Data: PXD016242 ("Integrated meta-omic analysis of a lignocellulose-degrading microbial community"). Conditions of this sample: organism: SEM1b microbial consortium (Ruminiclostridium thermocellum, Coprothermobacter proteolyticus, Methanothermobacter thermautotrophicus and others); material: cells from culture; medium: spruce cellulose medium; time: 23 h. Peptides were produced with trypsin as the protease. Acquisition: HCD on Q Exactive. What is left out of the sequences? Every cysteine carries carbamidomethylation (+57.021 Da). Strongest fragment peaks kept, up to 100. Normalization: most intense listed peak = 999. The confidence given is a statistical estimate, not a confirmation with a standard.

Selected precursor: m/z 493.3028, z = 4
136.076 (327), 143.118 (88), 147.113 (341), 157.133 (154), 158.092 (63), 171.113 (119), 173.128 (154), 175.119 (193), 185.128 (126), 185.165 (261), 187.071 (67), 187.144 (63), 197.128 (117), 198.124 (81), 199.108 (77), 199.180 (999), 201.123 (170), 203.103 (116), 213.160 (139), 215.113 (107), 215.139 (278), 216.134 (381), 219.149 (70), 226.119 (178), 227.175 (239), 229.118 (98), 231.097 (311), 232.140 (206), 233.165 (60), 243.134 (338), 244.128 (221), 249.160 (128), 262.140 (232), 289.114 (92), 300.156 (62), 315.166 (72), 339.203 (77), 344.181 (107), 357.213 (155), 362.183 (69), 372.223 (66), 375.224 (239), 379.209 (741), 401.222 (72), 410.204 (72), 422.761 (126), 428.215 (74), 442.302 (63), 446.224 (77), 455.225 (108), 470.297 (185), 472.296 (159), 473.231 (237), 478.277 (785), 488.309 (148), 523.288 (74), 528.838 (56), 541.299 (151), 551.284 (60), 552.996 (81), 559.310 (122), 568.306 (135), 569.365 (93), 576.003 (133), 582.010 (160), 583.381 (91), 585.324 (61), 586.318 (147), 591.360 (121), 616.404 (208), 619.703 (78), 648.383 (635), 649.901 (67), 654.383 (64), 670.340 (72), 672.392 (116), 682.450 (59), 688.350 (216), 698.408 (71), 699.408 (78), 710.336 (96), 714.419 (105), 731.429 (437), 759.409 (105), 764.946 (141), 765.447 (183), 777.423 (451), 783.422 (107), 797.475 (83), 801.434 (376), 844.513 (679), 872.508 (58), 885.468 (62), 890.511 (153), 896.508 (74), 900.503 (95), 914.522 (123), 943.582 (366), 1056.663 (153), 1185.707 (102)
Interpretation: IISKTEIEIVIN(deam)KILDK 0.99
Backbone bonds with an ion: 16 of 16 | Organism: Acetivibrio thermocellus
Explained peaks: y1 at 147.113 | a2 at 199.180 | b2 at 227.175 | y2-H2O at 244.128 | y2 at 262.140 | internal TEI at 344.181 | y3-H2O at 357.213 | y3 at 375.224 | y7 2+ at 422.761 | b4 at 442.302 | internal SKTE at 446.224 | y4-H2O at 470.297 | y8 2+ at 472.296 | y4 at 488.309 | y9 2+ at 528.838 | y14 3+ at 552.996 | y15 3+ at 582.010 | y5 at 616.404 | y16 3+ at 619.703 | y11 2+ at 649.901 | b6-H2O at 654.383 | b6 at 672.392 | y12 2+ at 714.419 | y6 at 731.429 | y13 2+ at 764.946 | y13 2+ 13C at 765.447 | y7 at 844.513 | y15 2+ at 872.508 | b8-H2O at 896.508 | b8 at 914.522 | y8 at 943.582 | y9 at 1056.663 | y10 at 1185.707